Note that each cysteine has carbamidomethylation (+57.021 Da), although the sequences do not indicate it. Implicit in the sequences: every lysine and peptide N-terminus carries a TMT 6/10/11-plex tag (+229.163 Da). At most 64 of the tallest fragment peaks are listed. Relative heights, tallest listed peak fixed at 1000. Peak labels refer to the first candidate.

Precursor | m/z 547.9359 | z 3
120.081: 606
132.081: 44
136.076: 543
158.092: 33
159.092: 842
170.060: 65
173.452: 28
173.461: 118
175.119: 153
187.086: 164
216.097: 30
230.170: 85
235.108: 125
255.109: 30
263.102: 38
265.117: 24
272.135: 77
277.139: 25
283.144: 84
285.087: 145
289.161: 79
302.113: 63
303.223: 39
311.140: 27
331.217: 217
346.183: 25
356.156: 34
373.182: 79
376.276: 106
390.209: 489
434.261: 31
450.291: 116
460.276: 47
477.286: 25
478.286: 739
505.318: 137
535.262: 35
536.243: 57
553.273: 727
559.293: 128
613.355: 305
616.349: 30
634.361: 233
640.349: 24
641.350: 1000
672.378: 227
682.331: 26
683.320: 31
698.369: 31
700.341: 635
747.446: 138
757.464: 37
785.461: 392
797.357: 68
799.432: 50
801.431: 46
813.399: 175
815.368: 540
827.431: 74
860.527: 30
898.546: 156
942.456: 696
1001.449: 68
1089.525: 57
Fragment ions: 175.119 y1, 289.161 y2, 390.209 y3, 553.273 y4, 277.139 y4^2, 700.341 y5, 815.368 y6, 1001.449 y7, 331.217 b1, 478.286 b2, 641.350 b3, 827.431 b4, 942.456 b5, 1089.525 b6, 158.092 y1-17, 272.135 y2-17, 373.182 y3-17, 535.262 y4-18, 536.243 y4-17, 682.331 y5-18, 683.320 y5-17, 797.357 y6-18, 460.276 b2-18, 303.223 a1, 450.291 a2, 613.355 a3, 799.432 a4, 216.097 int(TN), 235.108 int(DF-28), 263.102 int(DF), 265.117 int(YT), 283.144 int(FY-28), 302.113 int(WD), 311.140 int(FY), 120.081 imm F, 136.076 imm Y, 159.092 imm W, 230.170 tag ion
Top hit: TFYWDFYTNR
ID confidence: confident
Modified residues: only the fixed ones
Chemical formula: C77[13C]4H105N16[15N]O20
Source protein: Prolactin-inducible protein (PIP, P12273)
Protein positions: 97-106
Observed mass: 1640.786 Da

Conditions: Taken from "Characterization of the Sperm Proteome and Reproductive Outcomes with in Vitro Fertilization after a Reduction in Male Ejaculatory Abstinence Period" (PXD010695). The sample originates from Homo sapiens. Recorded for this sample: material: sperm from semen; clinical group: normal. Proteolytic enzyme: trypsin. Fragmentation by HCD; spectra measured on Orbitrap Fusion.